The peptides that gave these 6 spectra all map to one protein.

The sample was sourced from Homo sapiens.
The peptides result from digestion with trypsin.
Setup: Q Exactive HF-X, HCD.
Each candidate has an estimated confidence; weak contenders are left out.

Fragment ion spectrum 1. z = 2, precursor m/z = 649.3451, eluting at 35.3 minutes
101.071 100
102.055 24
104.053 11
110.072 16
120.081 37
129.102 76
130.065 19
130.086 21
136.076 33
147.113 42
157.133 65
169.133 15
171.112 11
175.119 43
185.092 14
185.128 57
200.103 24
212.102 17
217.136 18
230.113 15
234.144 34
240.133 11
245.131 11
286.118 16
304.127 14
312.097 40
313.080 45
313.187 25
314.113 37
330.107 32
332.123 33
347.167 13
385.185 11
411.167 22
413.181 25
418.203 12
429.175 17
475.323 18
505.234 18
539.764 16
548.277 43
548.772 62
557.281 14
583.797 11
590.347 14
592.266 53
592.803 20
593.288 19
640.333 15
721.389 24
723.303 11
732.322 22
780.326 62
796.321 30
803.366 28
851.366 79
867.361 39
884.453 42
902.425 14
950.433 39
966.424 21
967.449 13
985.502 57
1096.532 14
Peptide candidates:
- LAQTYMDKLSK (0.99)
Fragment annotation: 101.071 = immonium Q, 129.102 = y1-H2O, 157.133 = a2, 548.772 = y9-NH3^2, 985.502 = y8, 185.128 = b2, 548.277 = y9-H2O^2, 147.113 = y1, 884.453 = y7, 234.144 = y2, 136.076 = immonium Y, 313.187 = b3, 721.389 = y6, 130.086 = y1-NH3, 592.803 = y10^2, 475.323 = y4, 640.333 = parent-H2O^2, 590.347 = y5, 557.281 = y9^2, 1096.532 = y9-NH3, 104.053 = immonium M, 583.797 = y10-H2O^2

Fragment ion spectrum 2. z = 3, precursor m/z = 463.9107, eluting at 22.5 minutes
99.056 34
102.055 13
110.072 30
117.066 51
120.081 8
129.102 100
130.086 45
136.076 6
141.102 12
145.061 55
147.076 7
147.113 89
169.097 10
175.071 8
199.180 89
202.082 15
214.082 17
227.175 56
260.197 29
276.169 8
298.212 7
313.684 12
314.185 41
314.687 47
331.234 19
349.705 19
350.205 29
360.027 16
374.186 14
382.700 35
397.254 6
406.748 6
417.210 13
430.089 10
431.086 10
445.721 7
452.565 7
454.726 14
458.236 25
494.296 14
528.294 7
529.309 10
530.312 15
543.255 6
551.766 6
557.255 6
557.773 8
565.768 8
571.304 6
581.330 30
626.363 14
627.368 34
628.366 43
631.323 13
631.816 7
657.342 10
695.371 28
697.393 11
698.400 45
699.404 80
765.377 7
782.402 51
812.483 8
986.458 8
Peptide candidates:
- KFKEAEEMHIK (0.99)
Fragment annotation: 129.102 = y1-H2O, 147.113 = y1, 130.086 = y1-NH3, 110.072 = immonium H, 260.197 = y2, 458.236 = parent-NH3^3, 631.323 = y10^2, 102.055 = immonium E, 657.342 = y5, 565.768 = b9^2, 557.773 = y9^2, 120.081 = immonium F, 276.169 = b2, 986.458 = y8, 528.294 = y4, 397.254 = y3, 557.255 = b9-NH3^2
Likely co-fragmented peptide: GSSNSYAIK/2 at m/z 463.73, with 145.061 = b2, 331.234 = y3, 494.296 = y4, 581.330 = y5, 695.371 = y6, 782.402 = y7

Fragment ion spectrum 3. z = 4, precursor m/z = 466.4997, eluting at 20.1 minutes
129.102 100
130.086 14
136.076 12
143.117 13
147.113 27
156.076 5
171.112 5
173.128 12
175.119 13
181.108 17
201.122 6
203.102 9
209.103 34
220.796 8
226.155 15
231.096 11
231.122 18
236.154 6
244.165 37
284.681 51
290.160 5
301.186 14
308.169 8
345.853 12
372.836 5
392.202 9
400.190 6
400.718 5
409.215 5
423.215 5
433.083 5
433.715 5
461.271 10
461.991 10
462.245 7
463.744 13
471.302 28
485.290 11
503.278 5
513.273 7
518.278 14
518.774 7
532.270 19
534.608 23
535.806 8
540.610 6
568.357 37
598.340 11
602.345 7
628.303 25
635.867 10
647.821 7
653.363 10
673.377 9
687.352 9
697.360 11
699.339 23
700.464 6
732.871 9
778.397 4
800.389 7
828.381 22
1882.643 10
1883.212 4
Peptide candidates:
- HAVYLARDHFGSKHPK (0.99)
Fragment annotation: 129.102 = y1-H2O, 244.165 = y2, 209.103 = b2, 147.113 = y1, 532.270 = b9^2, 181.108 = a2, 226.155 = y2-H2O, 130.086 = y1-NH3, 463.744 = b8^2, 136.076 = immonium Y, 653.363 = y6, 461.991 = parent-H2O^4, 732.871 = b13-H2O^2, 308.169 = b3, 462.245 = parent-NH3^4, 540.610 = b14^3, 423.215 = b11^3, 290.160 = b3-H2O, 400.718 = y7^2, 778.397 = y13^2
Likely co-fragmented peptide: RNEIDAEPPAKR/3 at m/z 465.92, with 175.119 = y1, 400.190 = b3, 471.302 = y4, 513.273 = b4, 568.357 = y5, 628.303 = b5, 699.339 = b6, 828.381 = b7

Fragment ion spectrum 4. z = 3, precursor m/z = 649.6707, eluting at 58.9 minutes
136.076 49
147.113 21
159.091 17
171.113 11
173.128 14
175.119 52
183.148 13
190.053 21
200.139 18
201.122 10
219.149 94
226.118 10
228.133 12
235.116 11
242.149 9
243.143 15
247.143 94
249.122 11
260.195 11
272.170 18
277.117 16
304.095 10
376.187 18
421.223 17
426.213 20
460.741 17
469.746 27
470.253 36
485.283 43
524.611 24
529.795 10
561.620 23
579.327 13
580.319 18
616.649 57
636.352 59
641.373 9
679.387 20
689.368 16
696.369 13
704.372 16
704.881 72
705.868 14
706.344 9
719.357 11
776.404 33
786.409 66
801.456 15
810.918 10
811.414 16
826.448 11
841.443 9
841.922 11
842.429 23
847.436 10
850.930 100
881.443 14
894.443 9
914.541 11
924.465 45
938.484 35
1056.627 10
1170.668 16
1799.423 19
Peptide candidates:
- VFEYHNVLSNWNRLR (0.99)
Fragment annotation: 850.930 = y13^2, 247.143 = b2, 219.149 = a2, 704.881 = y11^2, 786.409 = y12^2, 636.352 = y10^2, 616.649 = y14^3, 175.119 = y1, 136.076 = immonium Y, 924.465 = y14^2, 524.611 = y12^3, 842.429 = y13-NH3^2, 376.187 = b3, 159.091 = immonium W, 421.223 = y6-NH3^2, 277.117 = int(FE), 173.128 = int(LS-CO), 579.327 = y9^2, 696.369 = y11-NH3^2, 841.922 = y13-H2O^2, 249.122 = int(FE-CO), 201.122 = int(LS), 529.795 = y8^2, 841.443 = y6-NH3

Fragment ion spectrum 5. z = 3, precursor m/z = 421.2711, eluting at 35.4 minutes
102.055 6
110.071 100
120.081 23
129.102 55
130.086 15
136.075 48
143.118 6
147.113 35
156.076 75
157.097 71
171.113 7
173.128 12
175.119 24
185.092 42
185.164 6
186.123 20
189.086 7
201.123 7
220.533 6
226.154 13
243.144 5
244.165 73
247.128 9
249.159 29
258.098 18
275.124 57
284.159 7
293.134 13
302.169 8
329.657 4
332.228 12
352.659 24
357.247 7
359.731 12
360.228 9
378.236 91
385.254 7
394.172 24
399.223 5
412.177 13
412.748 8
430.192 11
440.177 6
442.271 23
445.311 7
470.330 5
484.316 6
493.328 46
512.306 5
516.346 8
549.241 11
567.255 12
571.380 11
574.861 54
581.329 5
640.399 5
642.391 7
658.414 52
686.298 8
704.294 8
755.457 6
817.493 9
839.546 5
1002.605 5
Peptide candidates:
- LYLRSIAIGKK (0.99)
Fragment annotation: 129.102 = y1-H2O, 574.861 = y10^2, 136.075 = immonium Y, 493.328 = y9^2, 147.113 = y1, 249.159 = a2, 130.086 = y1-NH3, 332.228 = y3, 817.493 = b7, 516.346 = y5, 445.311 = y4
Likely co-fragmented peptide: SPSTLLPK/2 at m/z 421.75, with 185.092 = b2, 244.165 = y2, 357.247 = y3, 470.330 = y4, 571.380 = y5, 658.414 = y6

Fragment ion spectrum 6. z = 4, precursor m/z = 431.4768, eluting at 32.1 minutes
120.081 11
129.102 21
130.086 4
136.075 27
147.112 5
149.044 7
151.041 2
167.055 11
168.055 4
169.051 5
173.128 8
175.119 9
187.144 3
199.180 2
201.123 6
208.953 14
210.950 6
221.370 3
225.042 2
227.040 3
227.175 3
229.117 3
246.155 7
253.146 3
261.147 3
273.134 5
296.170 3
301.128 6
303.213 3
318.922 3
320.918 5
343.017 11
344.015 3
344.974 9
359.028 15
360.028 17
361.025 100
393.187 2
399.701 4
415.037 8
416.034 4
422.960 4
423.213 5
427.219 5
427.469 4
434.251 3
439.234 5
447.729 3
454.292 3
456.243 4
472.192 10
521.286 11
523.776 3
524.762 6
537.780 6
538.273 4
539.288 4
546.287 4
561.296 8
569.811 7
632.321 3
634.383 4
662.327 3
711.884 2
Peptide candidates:
- HYGNLGRLYQSMRK (0.99)
Fragment annotation: 136.075 = immonium Y, 129.102 = y1-H2O, 521.286 = y4, 472.192 = b4, 561.296 = y9-NH3^2, 569.811 = y9^2, 537.780 = b9^2, 301.128 = b2, 273.134 = a2, 147.112 = y1, 427.219 = parent-NH3^4, 456.243 = b8^2, 399.701 = b7^2, 130.086 = y1-NH3, 427.469 = parent-NH3^4 M+1, 447.729 = b8-NH3^2, 434.251 = y3, 303.213 = y2, 632.321 = y5-NH3, 261.147 = y4^2, 711.884 = y12^2

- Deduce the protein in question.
  Amyloid protein-binding protein 2 (APPBP2, Q92624).

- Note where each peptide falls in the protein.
  LAQTYMDKLSK (188-198), HAVYLARDHFGSKHPK (271-286), HYGNLGRLYQSMRK (431-444), KFKEAEEMHIK (444-454), LYLRSIAIGKK (494-504), VFEYHNVLSNWNRLR (533-547).

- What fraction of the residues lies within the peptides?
  77 of the 585 residues, or 13%.